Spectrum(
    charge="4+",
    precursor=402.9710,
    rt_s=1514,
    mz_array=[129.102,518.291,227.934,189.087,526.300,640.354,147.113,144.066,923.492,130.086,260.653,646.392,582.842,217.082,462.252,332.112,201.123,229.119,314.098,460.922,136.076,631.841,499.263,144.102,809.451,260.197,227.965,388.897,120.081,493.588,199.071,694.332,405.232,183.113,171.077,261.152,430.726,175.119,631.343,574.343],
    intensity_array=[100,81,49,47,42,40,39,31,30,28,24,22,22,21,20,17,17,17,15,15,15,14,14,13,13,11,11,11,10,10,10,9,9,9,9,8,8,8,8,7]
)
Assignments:
- 129.102: y1-H2O
- 130.086: y1-NH3
- 136.076: Y immonium
- 147.113: y1
- 189.087: int. DT-CO
- 199.071: int. DT-H2O
- 201.123: a2
- 217.082: int. DT
- 229.119: b2
- 260.197: y2
- 314.098: int. DTD-H2O
- 332.112: int. DTD
- 388.897: y10³⁺
- 405.232: y7²⁺
- 460.922: y12³⁺
- 462.252: y8²⁺
- 499.263: y13³⁺
- 518.291: y5
- 526.300: y9²⁺
- 582.842: y10²⁺
- 631.343: y11-H2O²⁺
- 631.841: y11-NH3²⁺
- 640.354: y11²⁺
- 646.392: y6
- 809.451: y7
- 923.492: y8
ID: LDTDLKNYKGNSIK 99%
Formula: C70H117N19O24
Monoisotopic mass: 1607.8519 Da
Mass error: +1.9 ppm
Matched intensity: 76%
Bonds covered: 11 of 13
Residues whose order the peaks leave open: G10-S12

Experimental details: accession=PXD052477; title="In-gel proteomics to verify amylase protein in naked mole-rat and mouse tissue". Species in the dataset: Mus musculus and Heterocephalus glaber. Sample conditions: extract: in-gel tryptic digest. Proteins were cut into peptides with trypsin. Instrument = Orbitrap Exploris 480; fragmentation = HCD.